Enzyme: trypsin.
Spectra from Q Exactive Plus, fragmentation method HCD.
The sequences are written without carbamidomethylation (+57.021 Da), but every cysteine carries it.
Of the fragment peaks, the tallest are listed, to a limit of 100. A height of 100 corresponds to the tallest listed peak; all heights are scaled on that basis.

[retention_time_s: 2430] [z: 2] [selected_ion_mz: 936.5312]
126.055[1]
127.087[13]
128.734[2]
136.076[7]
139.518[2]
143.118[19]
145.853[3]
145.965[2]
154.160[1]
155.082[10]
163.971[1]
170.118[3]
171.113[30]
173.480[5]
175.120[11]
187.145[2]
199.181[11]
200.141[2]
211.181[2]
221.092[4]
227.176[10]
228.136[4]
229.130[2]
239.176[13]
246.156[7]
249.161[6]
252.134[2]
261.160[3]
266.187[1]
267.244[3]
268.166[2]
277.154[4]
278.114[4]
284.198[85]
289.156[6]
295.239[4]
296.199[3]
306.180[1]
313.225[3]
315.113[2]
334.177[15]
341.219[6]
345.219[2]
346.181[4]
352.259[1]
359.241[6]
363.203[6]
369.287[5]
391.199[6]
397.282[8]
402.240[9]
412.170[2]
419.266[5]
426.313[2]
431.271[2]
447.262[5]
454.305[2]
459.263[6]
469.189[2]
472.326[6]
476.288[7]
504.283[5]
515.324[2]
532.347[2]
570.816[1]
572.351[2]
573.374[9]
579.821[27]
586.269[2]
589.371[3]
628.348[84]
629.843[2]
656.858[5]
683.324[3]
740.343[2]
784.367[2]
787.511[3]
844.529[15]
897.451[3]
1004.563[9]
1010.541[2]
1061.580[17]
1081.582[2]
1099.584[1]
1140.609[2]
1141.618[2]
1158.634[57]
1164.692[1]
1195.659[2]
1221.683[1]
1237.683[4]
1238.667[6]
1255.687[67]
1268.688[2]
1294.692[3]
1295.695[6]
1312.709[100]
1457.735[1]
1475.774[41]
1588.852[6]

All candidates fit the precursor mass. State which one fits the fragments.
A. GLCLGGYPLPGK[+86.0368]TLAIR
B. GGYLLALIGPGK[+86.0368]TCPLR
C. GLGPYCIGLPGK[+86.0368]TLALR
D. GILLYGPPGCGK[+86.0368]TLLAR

D, that is, GILLYGPPGCGK[+86.0368]TLLAR. The b and y ions that match come to 7 for A, 4 for B, 8 for C and 20 for D.

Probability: 0.90
Fragment assignments:
mz,ion
1312.709,y12
284.198,b3
628.348,y11^2
1255.687,y11
1158.634,y10
1475.774,y13
171.113,b2
579.821,y10^2
143.118,a2
1061.580,y9
844.529,y7
334.177,internal LYG
127.087,internal GP-CO
175.120,y1
199.181,internal IL-CO
155.082,internal GP
227.176,internal IL
573.374,y5
1004.563,y8
397.282,b4
136.076,Imm-Y
246.156,y2
1238.667,y11-NH3
359.241,y3
249.161,internal LY-CO
1588.852,y14
472.326,y4
369.287,a4
447.262,internal LLYG
656.858,y12^2
277.154,internal LY
1237.683,y11-H2O
221.092,internal YG
683.324,internal PPGCGK[+86.0368]
787.511,y6
1294.692,y12-H2O
252.134,internal GPP
1141.618,y10-NH3
412.170,internal PPGC
469.189,internal PPGCG
229.130,y2-NH3
586.269,internal PGCGK[+86.0368]
315.113,internal PGC
570.816,y10-H2O^2
266.187,b3-H2O